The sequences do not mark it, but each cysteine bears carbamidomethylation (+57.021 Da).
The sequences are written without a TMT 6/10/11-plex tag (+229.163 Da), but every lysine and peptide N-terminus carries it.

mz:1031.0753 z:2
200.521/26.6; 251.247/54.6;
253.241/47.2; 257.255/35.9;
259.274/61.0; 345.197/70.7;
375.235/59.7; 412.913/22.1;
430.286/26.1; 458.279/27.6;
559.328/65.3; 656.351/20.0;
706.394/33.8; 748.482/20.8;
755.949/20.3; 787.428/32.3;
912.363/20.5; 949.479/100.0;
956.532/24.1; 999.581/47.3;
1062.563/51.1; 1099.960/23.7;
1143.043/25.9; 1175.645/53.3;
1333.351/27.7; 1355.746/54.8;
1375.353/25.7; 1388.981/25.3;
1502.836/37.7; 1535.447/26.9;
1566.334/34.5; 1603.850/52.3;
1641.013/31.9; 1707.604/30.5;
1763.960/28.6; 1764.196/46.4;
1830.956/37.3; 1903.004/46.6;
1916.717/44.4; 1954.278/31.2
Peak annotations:
- 375.235: y3+
- 787.428: y7+
- 999.581: y9+
- 1355.746: y12+
- 1603.850: y14+
- 345.197: b1+
- 458.279: b2+
- 559.328: b3+
- 706.394: b4+
- 949.479: b6+
- 1062.563: b7+
- 1175.645: b8+
- 430.286: a2+
Likeliest peptide: DITFNEIIVPTVDTVR (prob. 0.99)
Modifications: only the fixed ones; Theoretical neutral mass: 2060.1357 Da; Mass error: +0.2 ppm; Matched intensity: 43%; Backbone bonds with an ion: 9 of 15; Precursor neutral mass: 2060.136 Da

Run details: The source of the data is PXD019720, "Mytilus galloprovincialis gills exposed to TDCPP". The sample was prepared from Mytilus galloprovincialis. The digestion used trypsin. The instrument in this experiment was LTQ Orbitrap Elite.